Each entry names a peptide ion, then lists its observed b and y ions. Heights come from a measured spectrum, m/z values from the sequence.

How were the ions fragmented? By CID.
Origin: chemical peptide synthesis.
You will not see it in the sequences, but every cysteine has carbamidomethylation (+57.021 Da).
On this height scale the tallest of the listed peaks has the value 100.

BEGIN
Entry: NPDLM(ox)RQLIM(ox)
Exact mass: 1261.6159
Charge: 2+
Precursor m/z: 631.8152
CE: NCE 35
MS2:
picco 212.103: 4 <b2>
picco 279.137: 45 <y2>
picco 327.130: 5 <b3>
picco 372.179: 1 <b6 2+>
picco 392.221: 10 <y3>
picco 412.212: 3 <y6 2+>
picco 436.208: 12 <b7 2+>
picco 440.214: 12 <b4>
picco 468.754: 4 <y7 2+>
picco 492.750: 60 <b8 2+>
picco 520.280: 6 <y4>
picco 526.267: 6 <y8 2+>
picco 549.292: 100 <b9 2+>
picco 574.794: 82 <y9 2+>
picco 587.249: 12 <b5>
picco 676.381: 21 <y5>
picco 743.350: 10 <b6>
picco 823.416: 29 <y6>
picco 871.409: 22 <b7>
picco 936.501: 27 <y7>
picco 984.493: 72 <b8>
picco 1051.527: 9 <y8>
picco 1097.577: 86 <b9>
picco 1148.580: 1 <y9>
END

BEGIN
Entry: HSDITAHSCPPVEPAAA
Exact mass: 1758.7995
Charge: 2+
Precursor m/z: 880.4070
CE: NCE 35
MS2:
picco 329.182: 14 <y4>
picco 340.125: 1 <b3>
picco 425.196: 1 <b8 2+>
picco 453.209: 3 <b4>
picco 458.225: 5 <y5>
picco 505.211: 1 <b9 2+>
picco 554.257: 2 <b5>
picco 557.293: 1 <y6>
picco 568.264: 1 <y11 2+>
picco 602.264: 1 <b11 2+>
picco 603.782: 1 <y12 2+>
picco 625.294: 5 <b6>
picco 651.798: 7 <b12 2+>
picco 654.306: 4 <y13 2+>
picco 654.346: 4 <y7>
picco 716.320: 30 <b13 2+>
picco 751.398: 68 <y8>
picco 762.353: 11 <b7>
picco 764.846: 8 <b14 2+>
picco 768.362: 2 <y15 2+>
picco 800.365: 37 <b15 2+>
picco 811.878: 2 <y16 2+>
picco 835.883: 100 <b16 2+>
picco 849.385: 10 <b8>
picco 911.429: 5 <y9>
picco 998.461: 7 <y10>
picco 1009.416: 49 <b9>
picco 1106.468: 5 <b10>
picco 1135.520: 7 <y11>
picco 1203.521: 1 <b11>
picco 1206.557: 5 <y12>
picco 1302.590: 23 <b12>
picco 1307.605: 6 <y13>
picco 1420.689: 2 <y14>
picco 1431.632: 54 <b13>
picco 1528.685: 1 <b14>
picco 1535.716: 6 <y15>
picco 1622.748: 2 <y16>
END

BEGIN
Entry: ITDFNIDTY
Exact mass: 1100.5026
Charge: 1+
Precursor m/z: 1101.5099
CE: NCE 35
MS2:
picco 330.166: 3 <b3>
picco 398.156: 4 <y3>
picco 477.234: 4 <b4>
picco 511.240: 2 <y4>
picco 591.277: 48 <b5>
picco 625.283: 9 <y5>
picco 704.361: 100 <b6>
picco 772.351: 14 <y6>
picco 819.388: 73 <b7>
picco 887.378: 5 <y7>
picco 920.436: 97 <b8>
picco 988.426: 2 <y8>
END

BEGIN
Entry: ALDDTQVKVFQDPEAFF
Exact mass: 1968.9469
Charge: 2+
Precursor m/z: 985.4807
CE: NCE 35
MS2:
picco 300.155: 1 <b3>
picco 313.155: 4 <y2>
picco 384.192: 1 <y3>
picco 415.182: 1 <b4>
picco 436.230: 1 <b8 2+>
picco 513.234: 1 <y4>
picco 516.230: 2 <b5>
picco 559.298: 2 <b10 2+>
picco 610.287: 39 <y5>
picco 614.306: 1 <y10 2+>
picco 623.327: 1 <b11 2+>
picco 644.289: 8 <b6>
picco 680.841: 2 <b12 2+>
picco 725.314: 30 <y6>
picco 729.367: 1 <b13 2+>
picco 743.357: 26 <b7>
picco 778.393: 2 <y13 2+>
picco 793.888: 10 <b14 2+>
picco 829.407: 55 <b15 2+>
picco 853.373: 21 <y7>
picco 871.452: 9 <b8>
picco 902.941: 100 <b16 2+>
picco 949.962: 1 <y16 2+>
picco 970.520: 29 <b9>
picco 1000.441: 10 <y8>
picco 1099.510: 14 <y9>
picco 1117.589: 25 <b10>
picco 1227.604: 31 <y10>
picco 1245.647: 37 <b11>
picco 1326.673: 9 <y11>
picco 1360.674: 54 <b12>
picco 1454.731: 2 <y12>
picco 1457.727: 1 <b13>
picco 1555.779: 1 <y13>
picco 1586.770: 4 <b14>
picco 1657.807: 9 <b15>
picco 1670.806: 1 <y14>
picco 1785.833: 1 <y15>
picco 1804.875: 1 <b16>
END

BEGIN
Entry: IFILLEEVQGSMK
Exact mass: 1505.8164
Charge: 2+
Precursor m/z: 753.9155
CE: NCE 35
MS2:
picco 261.160: 19 <b2>
picco 278.153: 8 <y2>
picco 325.171: 1 <y6 2+>
picco 365.185: 18 <y3>
picco 374.244: 31 <b3>
picco 389.692: 1 <y7 2+>
picco 422.207: 77 <y4>
picco 487.328: 39 <b4>
picco 550.265: 42 <y5>
picco 567.297: 1 <y10 2+>
picco 600.412: 40 <b5>
picco 623.839: 28 <y11 2+>
picco 649.334: 36 <y6>
picco 697.373: 6 <y12 2+>
picco 729.455: 29 <b6>
picco 778.376: 44 <y7>
picco 858.497: 30 <b7>
picco 907.419: 100 <y8>
picco 957.566: 63 <b8>
picco 1020.503: 66 <y9>
picco 1085.624: 61 <b9>
picco 1133.587: 38 <y10>
picco 1142.646: 24 <b10>
picco 1229.678: 12 <b11>
picco 1246.671: 26 <y11>
picco 1360.718: 3 <b12>
picco 1393.740: 1 <y12>
END

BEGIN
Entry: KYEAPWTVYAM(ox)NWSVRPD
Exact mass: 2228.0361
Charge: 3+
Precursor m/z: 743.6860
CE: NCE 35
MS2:
picco 211.108: 1 <b3 2+>
picco 231.098: 6 <y2>
picco 287.153: 1 <y5 2+>
picco 292.166: 1 <b2>
picco 295.153: 1 <b5 2+>
picco 380.193: 1 <y6 2+>
picco 387.199: 19 <y3>
picco 388.192: 3 <b6 2+>
picco 421.208: 1 <b3>
picco 437.214: 1 <y7 2+>
picco 486.267: 4 <y4>
picco 488.250: 1 <b8 2+>
picco 492.245: 3 <b4>
picco 510.732: 1 <y8 2+>
picco 546.251: 2 <y9 2+>
picco 569.782: 1 <b9 2+>
picco 573.299: 11 <y5>
picco 589.298: 1 <b5>
picco 605.301: 2 <b10 2+>
picco 627.782: 4 <y10 2+>
picco 677.316: 11 <y11 2+>
picco 678.818: 4 <b11 2+>
picco 735.840: 2 <b12 2+>
picco 759.378: 3 <y6>
picco 775.377: 1 <b6>
picco 820.880: 3 <y13 2+>
picco 828.879: 13 <b13 2+>
picco 869.406: 1 <y14 2+>
picco 872.395: 6 <b14 2+>
picco 873.421: 3 <y7>
picco 876.425: 2 <b7>
picco 904.925: 2 <y15 2+>
picco 921.930: 41 <b15 2+>
picco 969.446: 1 <y16 2+>
picco 975.493: 3 <b8>
picco 999.980: 100 <b16 2+>
picco 1020.457: 3 <y8>
picco 1048.507: 2 <b17 2+>
picco 1050.978: 2 <y17 2+>
picco 1091.494: 1 <y9>
picco 1138.557: 2 <b9>
picco 1209.594: 1 <b10>
picco 1254.557: 1 <y10>
picco 1353.626: 1 <y11>
picco 1356.629: 1 <b11>
picco 1470.672: 1 <b12>
END

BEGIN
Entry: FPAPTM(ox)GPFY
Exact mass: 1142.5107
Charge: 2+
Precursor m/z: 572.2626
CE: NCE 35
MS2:
picco 182.081: 17 <y1>
picco 245.128: 2 <b2>
picco 316.166: 7 <b3>
picco 329.150: 3 <y2>
picco 413.218: 3 <b4>
picco 426.202: 5 <y3>
picco 483.224: 12 <y4>
picco 514.266: 34 <b5>
picco 630.259: 28 <y5>
picco 661.301: 11 <b6>
picco 718.323: 6 <b7>
picco 731.307: 1 <y6>
picco 815.376: 5 <b8>
picco 828.360: 11 <y7>
picco 899.397: 1 <y8>
picco 962.444: 100 <b9>
picco 996.450: 1 <y9>
END

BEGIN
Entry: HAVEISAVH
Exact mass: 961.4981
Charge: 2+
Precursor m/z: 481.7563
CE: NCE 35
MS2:
picco 156.077: 55 <y1>
picco 207.111: 1 <y4 2+>
picco 209.103: 73 <b2>
picco 219.111: 1 <b4 2+>
picco 255.145: 9 <y2>
picco 308.172: 18 <b3>
picco 319.169: 1 <b6 2+>
picco 326.182: 5 <y3>
picco 328.174: 1 <y6 2+>
picco 354.687: 1 <b7 2+>
picco 377.708: 1 <y7 2+>
picco 404.222: 1 <b8 2+>
picco 413.214: 17 <y4>
picco 413.227: 17 <y8 2+>
picco 437.214: 13 <b4>
picco 526.298: 15 <y5>
picco 550.298: 13 <b5>
picco 637.330: 12 <b6>
picco 655.341: 36 <y6>
picco 708.367: 23 <b7>
picco 754.409: 88 <y7>
picco 807.436: 100 <b8>
picco 825.446: 33 <y8>
END

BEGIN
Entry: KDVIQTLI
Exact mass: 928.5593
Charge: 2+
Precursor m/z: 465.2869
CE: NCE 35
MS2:
picco 132.102: 3 <y1>
picco 244.129: 1 <b2>
picco 245.186: 15 <y2>
picco 292.674: 1 <b5 2+>
picco 343.198: 12 <b3>
picco 346.234: 15 <y3>
picco 399.740: 57 <b7 2+>
picco 456.282: 55 <b4>
picco 474.292: 16 <y4>
picco 584.340: 28 <b5>
picco 587.376: 5 <y5>
picco 685.388: 30 <b6>
picco 686.445: 12 <y6>
picco 798.472: 100 <b7>
picco 801.472: 1 <y7>
END

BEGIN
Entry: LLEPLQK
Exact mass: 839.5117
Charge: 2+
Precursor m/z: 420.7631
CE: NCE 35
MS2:
picco 147.113: 1 <y1>
picco 227.175: 38 <b2>
picco 243.158: 1 <y4 2+>
picco 275.171: 1 <y2>
picco 307.679: 1 <y5 2+>
picco 356.218: 10 <b3>
picco 364.221: 2 <y6 2+>
picco 388.255: 1 <y3>
picco 453.271: 1 <b4>
picco 485.308: 32 <y4>
picco 566.355: 1 <b5>
picco 614.351: 100 <y5>
picco 694.413: 3 <b6>
picco 727.435: 8 <y6>
END

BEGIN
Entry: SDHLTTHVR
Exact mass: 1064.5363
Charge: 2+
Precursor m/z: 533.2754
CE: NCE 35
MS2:
picco 175.119: 4 <y1>
picco 227.108: 1 <b4 2+>
picco 274.187: 2 <y2>
picco 340.125: 14 <b3>
picco 363.716: 1 <y6 2+>
picco 411.246: 4 <y3>
picco 432.246: 100 <y7 2+>
picco 446.220: 1 <b8 2+>
picco 453.209: 13 <b4>
picco 489.759: 5 <y8 2+>
picco 512.294: 9 <y4>
picco 554.257: 3 <b5>
picco 613.342: 46 <y5>
picco 655.305: 2 <b6>
picco 726.426: 32 <y6>
picco 792.363: 2 <b7>
picco 863.485: 2 <y7>
picco 891.432: 6 <b8>
END

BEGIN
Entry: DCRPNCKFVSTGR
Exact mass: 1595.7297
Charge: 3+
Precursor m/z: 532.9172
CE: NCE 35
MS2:
picco 167.098: 1 <y3 2+>
picco 175.119: 9 <y1>
picco 232.140: 1 <y2>
picco 260.148: 1 <y5 2+>
picco 265.113: 1 <b4 2+>
picco 276.065: 3 <b2>
picco 322.134: 2 <b5 2+>
picco 333.188: 5 <y3>
picco 333.682: 5 <y6 2+>
picco 402.150: 5 <b6 2+>
picco 420.220: 45 <y4>
picco 432.166: 100 <b3>
picco 466.197: 6 <b7 2+>
picco 477.745: 4 <y8 2+>
picco 519.289: 54 <y5>
picco 529.219: 1 <b4>
picco 539.732: 17 <b8 2+>
picco 583.293: 73 <y10 2+>
picco 589.266: 11 <b9 2+>
picco 632.782: 4 <b10 2+>
picco 643.262: 10 <b5>
picco 661.343: 7 <y11 2+>
picco 666.357: 70 <y6>
picco 683.306: 4 <b11 2+>
picco 711.816: 3 <b12 2+>
picco 741.359: 2 <y12 2+>
picco 794.452: 4 <y7>
picco 803.292: 16 <b6>
picco 931.387: 10 <b7>
picco 954.483: 1 <y8>
picco 1068.526: 1 <y9>
picco 1078.456: 1 <b8>
picco 1165.578: 1 <y10>
picco 1177.524: 1 <b9>
END